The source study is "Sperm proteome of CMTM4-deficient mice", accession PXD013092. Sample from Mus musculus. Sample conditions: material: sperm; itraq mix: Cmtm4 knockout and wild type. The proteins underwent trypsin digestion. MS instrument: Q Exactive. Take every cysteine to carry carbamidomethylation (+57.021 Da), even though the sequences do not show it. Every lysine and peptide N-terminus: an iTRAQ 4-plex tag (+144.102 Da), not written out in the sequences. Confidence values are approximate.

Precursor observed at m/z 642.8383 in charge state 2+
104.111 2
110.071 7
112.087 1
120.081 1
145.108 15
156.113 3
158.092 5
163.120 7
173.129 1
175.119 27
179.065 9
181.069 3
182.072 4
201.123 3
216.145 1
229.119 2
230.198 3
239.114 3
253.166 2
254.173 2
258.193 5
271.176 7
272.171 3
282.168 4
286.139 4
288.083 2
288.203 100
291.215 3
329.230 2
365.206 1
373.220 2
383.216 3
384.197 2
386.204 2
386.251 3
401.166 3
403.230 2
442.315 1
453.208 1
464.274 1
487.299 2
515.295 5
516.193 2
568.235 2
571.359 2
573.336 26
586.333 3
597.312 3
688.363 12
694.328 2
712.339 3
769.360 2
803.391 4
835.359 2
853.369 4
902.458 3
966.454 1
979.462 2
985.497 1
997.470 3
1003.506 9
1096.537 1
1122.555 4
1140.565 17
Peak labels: 175.119 is y1, 288.203 is y2, 403.230 is y3, 573.336 is y5, 688.363 is y6, 803.391 is y7, 902.458 is y8, 1003.506 is y9, 282.168 is b1, 383.216 is b2, 597.312 is b4, 712.339 is b5, 769.360 is b6, 997.470 is b8, 158.092 is y1-NH3, 271.176 is y2-NH3, 386.204 is y3-NH3, 985.497 is y9-H2O, 365.206 is b2-H2O, 464.274 is b3-H2O, 694.328 is b5-H2O, 979.462 is b8-H2O, 254.173 is a1, 173.129 is int(TV-CO), 201.123 is int(TV), 229.119 is int(LD), 286.139 is int(DGL), 288.083 is int(DDG), 401.166 is int(DDGL), 110.071 is Imm-H, 112.087 is Imm-R-NH3, 145.108 is tag ion
Likeliest peptide: HTVDDGLDIR - 0.99
Mods: only the fixed ones
Calculated mass: 1283.6592 Da
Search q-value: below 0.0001
Protein's organism: Mus musculus
Neutral mass: 1283.662 Da